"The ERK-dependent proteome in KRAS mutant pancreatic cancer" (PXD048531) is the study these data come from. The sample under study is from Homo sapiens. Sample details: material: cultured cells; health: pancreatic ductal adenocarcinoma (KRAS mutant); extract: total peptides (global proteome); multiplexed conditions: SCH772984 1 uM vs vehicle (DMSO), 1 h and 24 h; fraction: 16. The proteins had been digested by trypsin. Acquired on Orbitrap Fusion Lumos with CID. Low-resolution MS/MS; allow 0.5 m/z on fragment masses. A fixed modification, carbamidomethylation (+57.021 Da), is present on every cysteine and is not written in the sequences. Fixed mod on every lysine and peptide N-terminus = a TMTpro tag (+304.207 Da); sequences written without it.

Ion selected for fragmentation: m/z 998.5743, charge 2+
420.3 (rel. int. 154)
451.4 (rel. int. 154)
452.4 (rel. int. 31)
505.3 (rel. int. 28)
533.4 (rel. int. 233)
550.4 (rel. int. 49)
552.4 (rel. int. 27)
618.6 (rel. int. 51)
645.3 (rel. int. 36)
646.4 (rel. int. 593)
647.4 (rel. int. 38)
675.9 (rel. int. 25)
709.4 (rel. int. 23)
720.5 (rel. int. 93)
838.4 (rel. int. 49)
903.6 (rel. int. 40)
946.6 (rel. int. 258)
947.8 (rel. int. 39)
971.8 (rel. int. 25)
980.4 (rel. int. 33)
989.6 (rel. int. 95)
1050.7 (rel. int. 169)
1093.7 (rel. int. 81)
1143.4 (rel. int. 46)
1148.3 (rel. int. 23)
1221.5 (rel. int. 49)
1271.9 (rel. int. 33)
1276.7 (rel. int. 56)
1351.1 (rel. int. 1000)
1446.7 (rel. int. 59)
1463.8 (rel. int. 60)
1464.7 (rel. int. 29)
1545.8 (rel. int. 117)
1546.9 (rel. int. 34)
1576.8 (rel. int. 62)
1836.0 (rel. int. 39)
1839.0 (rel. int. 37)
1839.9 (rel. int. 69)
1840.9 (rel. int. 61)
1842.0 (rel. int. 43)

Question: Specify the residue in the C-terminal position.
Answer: Lysine, symbol K.

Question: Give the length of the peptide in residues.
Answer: 12 residues in total.

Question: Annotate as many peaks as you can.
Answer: 451.4 [y1] | 550.4 [y2] | 720.5 [y4] | 946.6 [y6] | 1093.7 [y7] | 675.9 [y9(2+)] | 1463.8 [y10] | 1576.8 [y11] | 420.3 [b1] | 533.4 [b2] | 646.4 [b3] | 903.6 [b5] | 1050.7 [b6] | 1276.7 [b8] | 1446.7 [b10] | 1545.8 [b11] | 505.3 [a2] | 989.6 [parent-H2O(2+)] | 452.4 [y1 M+1] | 647.4 [b3 M+1] | 1464.7 [y10 M+1] | 1546.9 [b11 M+1]

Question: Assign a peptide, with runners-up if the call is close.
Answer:
1. DLLPCFPEGLVK	very strong

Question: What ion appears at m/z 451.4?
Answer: m/z 451.4 is labelled y1, which refers to the last residue (K), charge 1+.

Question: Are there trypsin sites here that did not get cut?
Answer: There are none.

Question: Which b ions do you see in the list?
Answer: b1, b2, b3, b5, b6, b8, b10 and b11.